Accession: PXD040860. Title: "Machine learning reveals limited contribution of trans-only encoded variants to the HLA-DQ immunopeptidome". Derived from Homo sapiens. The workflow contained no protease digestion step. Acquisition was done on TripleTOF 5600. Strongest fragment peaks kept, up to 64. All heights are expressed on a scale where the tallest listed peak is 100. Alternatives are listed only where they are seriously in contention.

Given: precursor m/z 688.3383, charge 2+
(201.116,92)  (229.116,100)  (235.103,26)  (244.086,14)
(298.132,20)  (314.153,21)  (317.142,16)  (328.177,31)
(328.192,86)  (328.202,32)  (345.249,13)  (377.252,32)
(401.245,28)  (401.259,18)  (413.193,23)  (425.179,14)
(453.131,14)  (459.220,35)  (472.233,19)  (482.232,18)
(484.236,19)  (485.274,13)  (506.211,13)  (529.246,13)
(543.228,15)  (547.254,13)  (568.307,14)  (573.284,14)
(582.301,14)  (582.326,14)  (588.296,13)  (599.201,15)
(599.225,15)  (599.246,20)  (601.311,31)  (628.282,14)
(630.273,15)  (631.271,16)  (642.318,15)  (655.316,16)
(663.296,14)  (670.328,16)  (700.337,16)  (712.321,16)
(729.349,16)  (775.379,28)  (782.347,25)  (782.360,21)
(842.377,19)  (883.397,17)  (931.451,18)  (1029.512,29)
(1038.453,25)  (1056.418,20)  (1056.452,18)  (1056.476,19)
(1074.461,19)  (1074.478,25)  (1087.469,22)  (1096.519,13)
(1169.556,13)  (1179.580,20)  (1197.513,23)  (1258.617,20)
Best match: DIVMTQSPDSLAV (0.98)
Modified residues: none
Molecular formula: C58H98N14O22S
Calculated monoisotopic mass: 1374.6701 Da
Mass error: -5.8 ppm
Bond coverage: 6 of 12
From protein: Immunoglobulin kappa variable 4-1 (IGKV4-1, P06312)
Protein's organism: Homo sapiens
Peak labels: 601.311 y6, 229.116 b2, 328.192 b3, 459.220 b4, 775.379 b7, 1074.478 b10, 1258.617 b12, 670.328 b6-H2O, 1056.476 b10-H2O, 1169.556 b11-H2O